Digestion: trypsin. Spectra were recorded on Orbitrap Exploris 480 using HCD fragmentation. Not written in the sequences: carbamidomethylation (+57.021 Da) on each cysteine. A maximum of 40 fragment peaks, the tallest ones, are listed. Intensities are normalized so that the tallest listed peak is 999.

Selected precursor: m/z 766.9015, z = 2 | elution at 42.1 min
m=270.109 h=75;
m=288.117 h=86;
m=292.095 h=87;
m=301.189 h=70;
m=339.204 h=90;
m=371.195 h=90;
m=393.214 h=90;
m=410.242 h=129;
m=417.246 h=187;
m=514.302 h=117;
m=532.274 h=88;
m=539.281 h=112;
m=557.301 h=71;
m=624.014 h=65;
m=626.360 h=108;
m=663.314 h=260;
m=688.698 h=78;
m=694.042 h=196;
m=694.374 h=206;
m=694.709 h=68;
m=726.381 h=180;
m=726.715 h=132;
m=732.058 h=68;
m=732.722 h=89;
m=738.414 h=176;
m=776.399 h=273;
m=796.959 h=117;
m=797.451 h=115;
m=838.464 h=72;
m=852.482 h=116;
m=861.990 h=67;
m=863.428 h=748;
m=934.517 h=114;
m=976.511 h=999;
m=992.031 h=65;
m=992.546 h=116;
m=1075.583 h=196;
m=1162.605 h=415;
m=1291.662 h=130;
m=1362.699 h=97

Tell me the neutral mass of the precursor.
Neutral mass = 2 × (m/z − 1.00728) = 1531.788 Da.

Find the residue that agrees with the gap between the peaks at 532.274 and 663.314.
Observed 131.040, residue mass 131.040, matched to methionine (M).

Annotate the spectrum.
y3+ = 417.246 | y4+ = 532.274 | y5+ = 663.314 | y6+ = 776.399 | y7+ = 863.428 | y8+ = 976.511 | y9+ = 1075.583 | y10+ = 1162.605 | y11+ = 1291.662 | y12+ = 1362.699 | b4+ = 371.195 | b6+ = 557.301 | b6-H2O+ = 539.281 | b9-H2O+ = 852.482

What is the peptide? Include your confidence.
GLAESVLSLMDLER
Match confidence: very strong